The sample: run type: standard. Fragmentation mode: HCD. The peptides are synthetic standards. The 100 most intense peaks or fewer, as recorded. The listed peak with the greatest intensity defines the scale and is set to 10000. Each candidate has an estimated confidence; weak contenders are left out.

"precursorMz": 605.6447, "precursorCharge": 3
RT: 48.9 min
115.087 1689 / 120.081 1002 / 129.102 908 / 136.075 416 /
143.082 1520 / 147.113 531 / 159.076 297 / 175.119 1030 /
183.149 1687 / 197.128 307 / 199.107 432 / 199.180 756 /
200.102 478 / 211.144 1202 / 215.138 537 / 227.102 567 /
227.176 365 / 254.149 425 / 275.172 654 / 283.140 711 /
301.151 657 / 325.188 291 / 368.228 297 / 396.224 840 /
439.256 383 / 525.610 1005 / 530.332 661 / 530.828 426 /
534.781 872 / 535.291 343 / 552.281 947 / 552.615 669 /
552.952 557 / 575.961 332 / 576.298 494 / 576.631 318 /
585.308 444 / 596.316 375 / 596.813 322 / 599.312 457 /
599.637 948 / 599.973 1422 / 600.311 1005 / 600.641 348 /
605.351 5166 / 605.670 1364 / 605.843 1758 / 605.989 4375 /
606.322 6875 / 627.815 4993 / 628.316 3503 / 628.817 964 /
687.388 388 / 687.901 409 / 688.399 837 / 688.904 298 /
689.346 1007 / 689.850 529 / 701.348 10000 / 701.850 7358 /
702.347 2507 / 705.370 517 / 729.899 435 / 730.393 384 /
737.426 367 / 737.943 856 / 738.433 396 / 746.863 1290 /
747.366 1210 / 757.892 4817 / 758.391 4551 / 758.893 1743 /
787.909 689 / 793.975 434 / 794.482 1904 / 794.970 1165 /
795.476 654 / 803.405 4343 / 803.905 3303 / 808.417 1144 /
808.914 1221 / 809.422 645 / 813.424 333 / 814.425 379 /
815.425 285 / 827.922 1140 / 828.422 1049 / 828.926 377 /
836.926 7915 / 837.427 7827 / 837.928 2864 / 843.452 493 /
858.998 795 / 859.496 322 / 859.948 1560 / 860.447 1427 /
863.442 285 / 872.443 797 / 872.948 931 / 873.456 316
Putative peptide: AAGTLFGEGFRAFVTDR (very strong, 99%)
Modifications: none; Theoretical neutral mass: 1813.9111 Da; Error: +0.6 ppm; Neutral mass: 1813.912 Da; Order not fixed by the main ion series: G7-E8, G9-D16
Marked peaks: 115.087 a2; 120.081 Imm-F; 143.082 b2; 159.076 internal GT; 175.119 y1; 197.128 internal TL-H2O; 200.102 b3; 215.138 internal TL; 283.140 b4-H2O; 301.151 b4; 396.224 b5-H2O; 534.781 y9^2; 599.637 p-H2O^3; 599.973 p-NH3^3; 600.311 p-NH3^3 13C; 600.641 p-NH3^3 13C2; 627.815 y11^2; 628.316 y11^2 13C; 628.817 y11^2 13C2; 701.348 y12^2; 701.850 y12^2 13C; 702.347 y12^2 13C2; 757.892 y13^2; 758.391 y13^2 13C; 758.893 y13^2 13C2; 808.417 y14^2; 808.914 y14^2 13C; 809.422 y14^2 13C2; 827.922 y15-H2O^2; 828.422 y15-H2O^2 13C; 828.926 y15-H2O^2 13C2; 836.926 y15^2; 837.427 y15^2 13C; 837.928 y15^2 13C2; 863.442 y16-H2O^2; 872.443 y16^2; 872.948 y16^2 13C; 873.456 y16^2 13C2